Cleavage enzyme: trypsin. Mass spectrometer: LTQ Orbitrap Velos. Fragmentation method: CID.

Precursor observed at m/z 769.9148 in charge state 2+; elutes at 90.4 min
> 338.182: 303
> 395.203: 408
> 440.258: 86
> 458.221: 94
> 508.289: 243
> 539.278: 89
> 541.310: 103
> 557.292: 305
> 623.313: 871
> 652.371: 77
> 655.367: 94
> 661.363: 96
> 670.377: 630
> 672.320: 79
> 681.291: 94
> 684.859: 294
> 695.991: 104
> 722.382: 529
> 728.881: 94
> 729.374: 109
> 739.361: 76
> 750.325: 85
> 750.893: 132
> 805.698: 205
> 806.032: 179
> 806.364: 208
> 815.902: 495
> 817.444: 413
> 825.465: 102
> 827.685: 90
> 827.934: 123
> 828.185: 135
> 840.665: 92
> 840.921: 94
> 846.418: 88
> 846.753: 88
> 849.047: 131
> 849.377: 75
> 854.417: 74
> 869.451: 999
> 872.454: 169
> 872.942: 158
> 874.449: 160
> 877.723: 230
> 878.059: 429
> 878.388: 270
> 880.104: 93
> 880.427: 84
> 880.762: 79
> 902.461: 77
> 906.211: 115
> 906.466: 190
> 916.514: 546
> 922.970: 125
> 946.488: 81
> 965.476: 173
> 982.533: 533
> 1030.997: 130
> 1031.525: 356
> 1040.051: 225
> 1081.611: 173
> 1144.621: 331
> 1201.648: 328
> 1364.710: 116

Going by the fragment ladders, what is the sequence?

Precursor (2+) at m/z 769.9148: neutral mass 1537.815 Da.

For the y series, read from the C-terminus and start from water plus a proton (19.018):
y2 338.182: +319.164 = a gap consistent with R + Y
y3 395.203: +57.021 = G
y4 508.289: +113.086 = L/I
y5 623.313: +115.024 = D
y6 722.382: +99.069 = V
y7 869.451: +147.069 = F
y8 982.533: +113.082 = L/I
y9 1081.611: +99.078 = V
Taking the last y ion from MH+ leaves 457.21 = an unresolved gap

Take a proton (1.007) as the start and read the b series from the N-terminus:
b 458.221: +457.214 = an unresolved gap
b 557.292: +99.071 = V
b 670.377: +113.085 = L/I
b 817.444: +147.067 = F
b 916.514: +99.070 = V
b 1144.621: +228.107 = a gap consistent with D + L/I, or E + V, or M + P
b 1201.648: +57.027 = G
b 1364.710: +163.062 = Y
Between the last b ion and the whole peptide (MH+ - H2O): 156.10 = R

What the steps support is [gap 457.214]VLFVDLGYR; they leave the rest open. L is written for L/I.

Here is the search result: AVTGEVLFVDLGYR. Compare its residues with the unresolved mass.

457.214 = AVTGE (calculated 457.217)
Calculated mass 1537.814 Da; observed 1537.815 Da.

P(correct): 99%
Ion assignments: 338.182 -> y2 | 395.203 -> y3 | 508.289 -> y4 | 623.313 -> y5 | 722.382 -> y6 | 869.451 -> y7 | 982.533 -> y8 | 1081.611 -> y9 | 541.310 -> y9^2+ | 684.859 -> y12^2+ | 458.221 -> b5 | 557.292 -> b6 | 670.377 -> b7 | 817.444 -> b8 | 916.514 -> b9 | 1144.621 -> b11 | 1201.648 -> b12 | 1364.710 -> b13 | 539.278 -> b6-18 | 652.371 -> b7-18